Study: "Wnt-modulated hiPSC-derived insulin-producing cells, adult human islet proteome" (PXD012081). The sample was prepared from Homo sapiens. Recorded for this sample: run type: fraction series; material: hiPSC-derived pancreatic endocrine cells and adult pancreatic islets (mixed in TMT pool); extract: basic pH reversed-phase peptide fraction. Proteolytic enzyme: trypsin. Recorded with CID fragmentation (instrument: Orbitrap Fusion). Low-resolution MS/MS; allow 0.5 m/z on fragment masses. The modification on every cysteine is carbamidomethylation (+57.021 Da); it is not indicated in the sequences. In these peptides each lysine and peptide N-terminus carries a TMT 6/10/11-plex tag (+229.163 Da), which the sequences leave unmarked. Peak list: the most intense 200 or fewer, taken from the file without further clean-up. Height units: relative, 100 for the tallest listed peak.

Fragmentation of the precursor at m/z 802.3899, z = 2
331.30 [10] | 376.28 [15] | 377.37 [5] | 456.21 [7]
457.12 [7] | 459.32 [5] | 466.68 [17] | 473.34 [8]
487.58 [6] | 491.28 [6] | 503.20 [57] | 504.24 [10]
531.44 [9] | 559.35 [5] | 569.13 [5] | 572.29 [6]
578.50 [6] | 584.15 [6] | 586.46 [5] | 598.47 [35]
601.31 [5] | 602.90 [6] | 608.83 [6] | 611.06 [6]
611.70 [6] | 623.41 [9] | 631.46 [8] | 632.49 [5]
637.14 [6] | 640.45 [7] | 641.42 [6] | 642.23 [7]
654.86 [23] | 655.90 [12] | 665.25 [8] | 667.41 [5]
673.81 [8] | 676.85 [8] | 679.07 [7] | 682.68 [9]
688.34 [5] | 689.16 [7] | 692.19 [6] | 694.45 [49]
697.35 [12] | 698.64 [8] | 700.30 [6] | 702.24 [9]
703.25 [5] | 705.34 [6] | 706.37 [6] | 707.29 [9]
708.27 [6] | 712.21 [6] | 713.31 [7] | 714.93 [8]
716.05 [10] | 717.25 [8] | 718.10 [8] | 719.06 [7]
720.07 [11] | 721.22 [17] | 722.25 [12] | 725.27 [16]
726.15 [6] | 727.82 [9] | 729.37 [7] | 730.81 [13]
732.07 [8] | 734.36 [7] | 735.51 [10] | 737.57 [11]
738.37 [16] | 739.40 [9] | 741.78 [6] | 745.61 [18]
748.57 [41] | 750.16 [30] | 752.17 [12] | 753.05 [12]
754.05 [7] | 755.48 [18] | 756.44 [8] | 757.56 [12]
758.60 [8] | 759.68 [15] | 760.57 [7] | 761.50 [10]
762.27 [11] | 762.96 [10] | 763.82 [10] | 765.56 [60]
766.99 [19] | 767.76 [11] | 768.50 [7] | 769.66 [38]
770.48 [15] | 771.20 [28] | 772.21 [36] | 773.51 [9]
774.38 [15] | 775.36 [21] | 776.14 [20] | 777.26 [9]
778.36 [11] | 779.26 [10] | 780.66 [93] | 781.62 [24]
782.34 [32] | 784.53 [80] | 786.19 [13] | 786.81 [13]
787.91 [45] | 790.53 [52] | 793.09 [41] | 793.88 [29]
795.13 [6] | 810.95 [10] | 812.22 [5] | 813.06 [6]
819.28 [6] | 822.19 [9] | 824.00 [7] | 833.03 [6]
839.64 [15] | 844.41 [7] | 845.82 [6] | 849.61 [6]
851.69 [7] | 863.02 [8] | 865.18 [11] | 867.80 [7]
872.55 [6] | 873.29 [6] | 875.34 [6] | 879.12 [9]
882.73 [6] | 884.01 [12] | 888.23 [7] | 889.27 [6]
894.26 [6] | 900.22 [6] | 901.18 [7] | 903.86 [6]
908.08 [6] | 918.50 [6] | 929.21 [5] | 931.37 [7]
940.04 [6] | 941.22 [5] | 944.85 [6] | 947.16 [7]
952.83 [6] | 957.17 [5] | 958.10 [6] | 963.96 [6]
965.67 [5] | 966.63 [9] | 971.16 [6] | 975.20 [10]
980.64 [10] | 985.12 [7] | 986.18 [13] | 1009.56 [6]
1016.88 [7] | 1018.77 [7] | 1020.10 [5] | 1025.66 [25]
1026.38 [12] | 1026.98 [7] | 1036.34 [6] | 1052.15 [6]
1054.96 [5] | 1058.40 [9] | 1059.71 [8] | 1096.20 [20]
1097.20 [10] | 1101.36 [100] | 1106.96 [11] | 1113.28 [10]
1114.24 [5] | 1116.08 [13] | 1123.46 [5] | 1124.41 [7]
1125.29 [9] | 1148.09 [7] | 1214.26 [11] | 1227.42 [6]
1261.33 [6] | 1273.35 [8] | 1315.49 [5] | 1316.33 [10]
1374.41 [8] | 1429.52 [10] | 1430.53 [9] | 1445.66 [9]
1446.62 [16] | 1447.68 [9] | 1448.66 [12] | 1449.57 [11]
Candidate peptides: {"TCSFGGFDLTNR": "very strong"}
PTMs: only the fixed ones
Chemical formula: C66[13C]4H107N18[15N]O22S
Share of listed intensity explained: 17%
Taxon: Homo sapiens
Peak identities: 331.30 = b1, 491.28 = b2, 503.20 = y4, 504.24 = y4 13C, 697.35 = a4, 707.29 = b4-H2O, 725.27 = b4, 726.15 = b4 13C, 765.56 = y6, 782.34 = b5, 793.09 = prec-H2O 2+, 822.19 = y7, 1026.38 = y9, 1101.36 = b8, 1273.35 = y11, 1315.49 = b10, 1429.52 = b11, 1430.53 = b11 13C